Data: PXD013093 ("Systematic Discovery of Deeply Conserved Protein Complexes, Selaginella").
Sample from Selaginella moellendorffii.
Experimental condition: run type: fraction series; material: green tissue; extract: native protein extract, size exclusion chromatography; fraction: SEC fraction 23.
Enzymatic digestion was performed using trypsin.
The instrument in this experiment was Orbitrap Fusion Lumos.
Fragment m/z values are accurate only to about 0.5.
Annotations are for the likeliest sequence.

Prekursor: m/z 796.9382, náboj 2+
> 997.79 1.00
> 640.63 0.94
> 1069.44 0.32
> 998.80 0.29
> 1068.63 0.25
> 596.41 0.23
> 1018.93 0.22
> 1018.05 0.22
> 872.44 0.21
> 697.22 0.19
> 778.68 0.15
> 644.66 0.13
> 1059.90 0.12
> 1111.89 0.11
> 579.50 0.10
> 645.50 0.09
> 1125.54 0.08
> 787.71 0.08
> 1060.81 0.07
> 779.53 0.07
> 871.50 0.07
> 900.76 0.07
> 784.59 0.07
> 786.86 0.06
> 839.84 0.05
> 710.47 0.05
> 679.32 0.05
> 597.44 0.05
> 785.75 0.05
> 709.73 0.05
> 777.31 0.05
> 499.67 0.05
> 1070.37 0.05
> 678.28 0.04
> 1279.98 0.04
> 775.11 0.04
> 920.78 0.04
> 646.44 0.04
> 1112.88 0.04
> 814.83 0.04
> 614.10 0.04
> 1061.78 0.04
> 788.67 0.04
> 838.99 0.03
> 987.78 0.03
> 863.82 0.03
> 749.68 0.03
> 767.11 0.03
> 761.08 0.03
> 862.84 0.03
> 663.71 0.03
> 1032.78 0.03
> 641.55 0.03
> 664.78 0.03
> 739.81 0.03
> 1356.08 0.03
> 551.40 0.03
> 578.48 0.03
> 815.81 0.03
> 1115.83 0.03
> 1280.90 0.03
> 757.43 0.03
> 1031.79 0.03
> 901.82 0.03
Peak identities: {"b6-H2O": 578.48, "b6-NH3": 579.50, "b6": 596.41, "b6 iso1": 597.44, "y14 2+": 640.63, "y15 2+": 697.22, "b11-H2O": 987.78, "y11": 997.79, "y11 iso1": 998.80, "y12": 1111.89, "y12 iso1": 1112.88, "y14": 1279.98, "y14 iso1": 1280.90}
Sequence: AELPANPPGASSLVAAK (90%)
Mods: none; Molecular formula: C70H117N19O23; Calculated mass: 1591.8570 Da; Precursor mass error: +3.1 ppm; Intensity explained: 47%; Bond coverage: 4 of 16; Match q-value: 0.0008; From protein: Uridine 5'-monophosphate synthase (SELMODRAFT_269777, D8T6P1); Location: 203-219; Species: Selaginella moellendorffii; Precursor neutral mass: 1591.862 Da; Residues whose order the peaks leave open: A1-E2, P4-A5, P7-K17